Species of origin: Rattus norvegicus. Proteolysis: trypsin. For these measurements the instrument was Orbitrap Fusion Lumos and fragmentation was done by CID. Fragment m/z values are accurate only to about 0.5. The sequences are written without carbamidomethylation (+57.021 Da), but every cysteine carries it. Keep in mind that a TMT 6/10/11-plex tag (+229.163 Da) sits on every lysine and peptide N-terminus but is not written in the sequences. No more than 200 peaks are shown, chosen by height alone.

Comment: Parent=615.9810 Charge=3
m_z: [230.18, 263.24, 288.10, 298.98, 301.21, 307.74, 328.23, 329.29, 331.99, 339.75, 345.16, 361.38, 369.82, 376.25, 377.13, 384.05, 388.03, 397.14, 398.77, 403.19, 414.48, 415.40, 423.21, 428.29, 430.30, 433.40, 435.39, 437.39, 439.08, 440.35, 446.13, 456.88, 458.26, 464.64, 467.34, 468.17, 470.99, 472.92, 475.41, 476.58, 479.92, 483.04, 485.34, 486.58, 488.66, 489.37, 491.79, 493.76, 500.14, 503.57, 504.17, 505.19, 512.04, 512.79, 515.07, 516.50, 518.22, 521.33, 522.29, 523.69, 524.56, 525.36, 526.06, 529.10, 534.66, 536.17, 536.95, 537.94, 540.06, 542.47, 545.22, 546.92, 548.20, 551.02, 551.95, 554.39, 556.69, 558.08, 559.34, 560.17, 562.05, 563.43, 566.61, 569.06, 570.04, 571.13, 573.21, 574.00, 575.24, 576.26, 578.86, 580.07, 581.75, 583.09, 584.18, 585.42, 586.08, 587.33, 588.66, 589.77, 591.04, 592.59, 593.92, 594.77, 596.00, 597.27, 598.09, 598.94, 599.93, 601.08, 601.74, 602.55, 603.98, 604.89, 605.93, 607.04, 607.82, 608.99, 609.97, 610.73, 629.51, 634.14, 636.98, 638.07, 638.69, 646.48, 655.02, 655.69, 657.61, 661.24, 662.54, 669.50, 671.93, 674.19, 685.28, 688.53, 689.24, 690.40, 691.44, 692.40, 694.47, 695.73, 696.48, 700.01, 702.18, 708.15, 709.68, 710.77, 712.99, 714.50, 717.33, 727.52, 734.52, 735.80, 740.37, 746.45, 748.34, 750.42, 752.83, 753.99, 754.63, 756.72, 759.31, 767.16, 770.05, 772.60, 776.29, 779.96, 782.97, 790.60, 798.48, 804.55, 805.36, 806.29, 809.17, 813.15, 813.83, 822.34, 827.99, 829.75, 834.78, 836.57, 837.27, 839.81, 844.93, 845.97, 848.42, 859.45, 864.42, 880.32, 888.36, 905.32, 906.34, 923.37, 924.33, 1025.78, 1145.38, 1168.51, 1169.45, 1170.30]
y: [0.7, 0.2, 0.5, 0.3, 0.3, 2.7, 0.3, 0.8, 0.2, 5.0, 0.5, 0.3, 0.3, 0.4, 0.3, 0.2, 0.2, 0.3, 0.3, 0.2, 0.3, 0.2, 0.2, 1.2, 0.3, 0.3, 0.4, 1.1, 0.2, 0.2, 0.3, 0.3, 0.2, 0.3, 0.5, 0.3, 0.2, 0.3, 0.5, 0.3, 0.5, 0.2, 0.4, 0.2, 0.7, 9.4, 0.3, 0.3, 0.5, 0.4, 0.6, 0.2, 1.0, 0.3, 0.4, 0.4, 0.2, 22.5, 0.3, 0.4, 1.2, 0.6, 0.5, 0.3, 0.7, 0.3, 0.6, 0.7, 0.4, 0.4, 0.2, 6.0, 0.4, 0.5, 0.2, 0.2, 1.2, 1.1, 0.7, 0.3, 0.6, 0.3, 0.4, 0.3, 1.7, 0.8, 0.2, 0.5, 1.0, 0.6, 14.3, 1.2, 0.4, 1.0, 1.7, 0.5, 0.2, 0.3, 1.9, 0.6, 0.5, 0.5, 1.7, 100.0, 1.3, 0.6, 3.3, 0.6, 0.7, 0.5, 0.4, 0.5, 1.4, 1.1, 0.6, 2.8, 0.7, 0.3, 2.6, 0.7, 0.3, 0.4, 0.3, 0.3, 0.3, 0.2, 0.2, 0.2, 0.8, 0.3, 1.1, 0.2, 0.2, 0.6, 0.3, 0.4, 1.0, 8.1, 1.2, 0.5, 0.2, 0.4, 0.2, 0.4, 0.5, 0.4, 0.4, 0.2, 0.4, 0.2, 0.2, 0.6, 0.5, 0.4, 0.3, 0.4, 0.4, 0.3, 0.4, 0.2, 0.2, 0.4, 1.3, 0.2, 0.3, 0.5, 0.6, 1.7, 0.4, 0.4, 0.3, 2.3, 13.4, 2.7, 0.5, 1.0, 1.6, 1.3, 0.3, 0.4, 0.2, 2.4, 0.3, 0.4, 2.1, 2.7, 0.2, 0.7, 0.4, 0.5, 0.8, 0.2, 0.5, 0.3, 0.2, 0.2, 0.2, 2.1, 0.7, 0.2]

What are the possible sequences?
VVFDDTFDRSM(ox)LR, probability 99%

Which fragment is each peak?
339.75 y5++, 521.33 y8++, 578.86 y9++, 609.97 p-H2O+++, 690.40 b4, 691.44 b4 isotope, 805.36 b5, 806.29 b5 isotope, 836.57 b12++, 1168.51 b8, 1169.45 b8 isotope

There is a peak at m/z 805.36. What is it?
The peak at m/z 805.36 is the ion b5, which here means the first 5 residues (VVFDD), charge 1+.

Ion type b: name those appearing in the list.
b4, b5, b8 and b12.

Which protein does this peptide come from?
Carbonic anhydrase 3 (Ca3, P14141), residues 68 to 80.

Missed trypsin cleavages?
1: after R9.